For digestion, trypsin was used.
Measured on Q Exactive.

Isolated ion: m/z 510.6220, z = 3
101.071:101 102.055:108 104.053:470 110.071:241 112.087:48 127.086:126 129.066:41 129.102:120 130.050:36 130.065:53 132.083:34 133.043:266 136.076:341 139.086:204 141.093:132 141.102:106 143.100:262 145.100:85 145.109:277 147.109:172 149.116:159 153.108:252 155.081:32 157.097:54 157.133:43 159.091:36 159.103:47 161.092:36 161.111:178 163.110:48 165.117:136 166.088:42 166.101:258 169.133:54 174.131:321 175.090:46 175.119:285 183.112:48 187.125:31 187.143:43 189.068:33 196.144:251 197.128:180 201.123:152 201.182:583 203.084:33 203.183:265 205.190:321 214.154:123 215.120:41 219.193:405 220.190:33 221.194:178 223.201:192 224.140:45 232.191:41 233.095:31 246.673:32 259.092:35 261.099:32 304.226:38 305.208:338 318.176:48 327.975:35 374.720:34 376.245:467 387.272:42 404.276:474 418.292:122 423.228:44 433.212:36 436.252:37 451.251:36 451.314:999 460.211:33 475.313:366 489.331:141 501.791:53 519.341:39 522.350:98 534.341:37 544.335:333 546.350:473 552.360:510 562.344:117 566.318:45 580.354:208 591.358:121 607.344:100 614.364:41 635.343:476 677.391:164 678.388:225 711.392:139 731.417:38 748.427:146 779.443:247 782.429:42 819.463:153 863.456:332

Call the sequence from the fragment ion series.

Charge 3+ and m/z 510.6220 put the neutral mass of the precursor at 1528.844 Da.

y ions read from the C-terminal end; the starting point is water plus a proton (19.018):
y1 451.314: +432.296 = K(+304.21)
y2 580.354: +129.040 = E
y3 711.392: +131.038 = M
y4 782.429: +71.037 = A
Delta mass, final y ion to intact peptide (MH+): 747.42 = an unassigned stretch

Reading from the N-terminal end, the b series starts at a proton (1.007):
b1 404.276: +403.269 = V with the terminal +304.21
b2 475.313: +71.037 = A
b3 635.343: +160.030 = C(+57.02)
b4 748.427: +113.084 = L/I
b5 819.463: +71.036 = A
From the last b ion to the whole peptide (MH+, less water): 692.38 = an unassigned stretch

Sequence matched: [iTRAQ8plex]-VAC[Carbamidomethyl]IAMEK[iTRAQ8plex] (theoretical mass 1528.857 Da). Caveat: nothing in these steps tells L from I.

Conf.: strong, 90%
Peaks accounted for:
102.055	immonium E
104.053	immonium M
133.043	immonium C(cam)
305.208	intact tag
404.276	b1
451.314	y1
475.313	b2
562.344	y2-H2O
580.354	y2
607.344	a3
635.343	b3
711.392	y3
748.427	b4
782.429	y4
819.463	b5